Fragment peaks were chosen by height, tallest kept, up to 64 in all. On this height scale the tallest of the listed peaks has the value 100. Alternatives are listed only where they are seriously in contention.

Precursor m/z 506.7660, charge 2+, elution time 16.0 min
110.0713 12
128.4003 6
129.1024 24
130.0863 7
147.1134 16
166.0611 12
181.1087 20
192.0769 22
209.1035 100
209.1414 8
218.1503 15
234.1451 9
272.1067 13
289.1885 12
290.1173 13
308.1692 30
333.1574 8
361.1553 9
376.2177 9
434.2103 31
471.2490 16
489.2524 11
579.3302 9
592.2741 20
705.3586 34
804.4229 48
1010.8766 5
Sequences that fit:
* AHVIGTPCSK, probability 99%
PTMs: none
Calculated monoisotopic mass: 1011.5172 Da
Precursor error: +0.3 ppm
Intensity explained: 72%
Bonds covered: 7 of 9
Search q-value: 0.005
Organism: Mus musculus
Order not fixed by the main ion series: G5-T6, P7-C8
Interpreted peaks: H immonium 110.0713; y1-18 129.1024; y1-17 130.0863; y1 147.1134; a2 181.1087; b2 209.1035; y2 234.1451; b3 308.1692; y4 434.2103; y9^2+ 471.2490; b6 579.3302; y6 592.2741; y7 705.3586; y8 804.4229

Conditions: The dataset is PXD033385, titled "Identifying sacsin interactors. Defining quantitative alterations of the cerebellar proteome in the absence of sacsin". The study covers Homo sapiens and Mus musculus. Experimental condition: strain: C57BL/6; material: cerebellum; genotype: wild type; extract: whole tissue lysate (8 M urea); method: Orbitrap Exploris 480. The digesting enzyme was trypsin. Fragmentation: HCD.